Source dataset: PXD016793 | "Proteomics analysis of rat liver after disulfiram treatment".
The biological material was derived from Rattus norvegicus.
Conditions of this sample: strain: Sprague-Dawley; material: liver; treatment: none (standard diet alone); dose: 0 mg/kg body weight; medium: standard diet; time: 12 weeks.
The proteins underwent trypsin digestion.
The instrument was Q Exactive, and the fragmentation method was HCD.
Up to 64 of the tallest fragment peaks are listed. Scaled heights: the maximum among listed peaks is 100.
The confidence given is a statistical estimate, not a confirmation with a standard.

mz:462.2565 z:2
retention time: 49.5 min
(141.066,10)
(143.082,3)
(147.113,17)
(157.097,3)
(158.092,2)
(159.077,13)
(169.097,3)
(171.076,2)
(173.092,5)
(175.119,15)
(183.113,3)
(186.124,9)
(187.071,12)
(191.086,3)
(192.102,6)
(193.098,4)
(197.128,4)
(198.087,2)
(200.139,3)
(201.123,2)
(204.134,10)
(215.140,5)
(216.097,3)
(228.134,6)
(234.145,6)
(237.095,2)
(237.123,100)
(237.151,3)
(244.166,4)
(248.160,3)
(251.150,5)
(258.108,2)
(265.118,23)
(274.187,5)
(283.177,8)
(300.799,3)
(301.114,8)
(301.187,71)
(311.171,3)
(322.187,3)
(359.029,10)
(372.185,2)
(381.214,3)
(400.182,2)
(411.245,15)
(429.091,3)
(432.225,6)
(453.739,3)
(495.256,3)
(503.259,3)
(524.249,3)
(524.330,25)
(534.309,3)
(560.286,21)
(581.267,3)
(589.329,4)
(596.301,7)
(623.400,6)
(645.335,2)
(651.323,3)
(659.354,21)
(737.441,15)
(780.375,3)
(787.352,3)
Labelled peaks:
y1: 175.12
y2: 274.19
y3: 411.25
y4: 524.33
y5: 623.40
y6: 737.44
b2: 187.07
b3: 301.11
b4: 400.18
y1-NH3: 158.09
b5-H2O: 495.26
a2: 159.08
a4: 372.19
parent-NH3^2: 453.74
Peptide matches:
1) GENVLHVR - confident
Modified residues: none; Monoisotopic mass: 922.4985 Da; Precursor error: -0.0 ppm; Explained intensity: 23%; Bonds covered: 6 of 7; Source protein: Bifunctional UDP-N-acetylglucosamine 2-epimerase/N-acetylmannosamine kinase (Gne, O35826); Location: 328-335; Protein's organism: Rattus norvegicus; Measured neutral mass: 922.498 Da; Order not fixed by the main ion series: G1-E2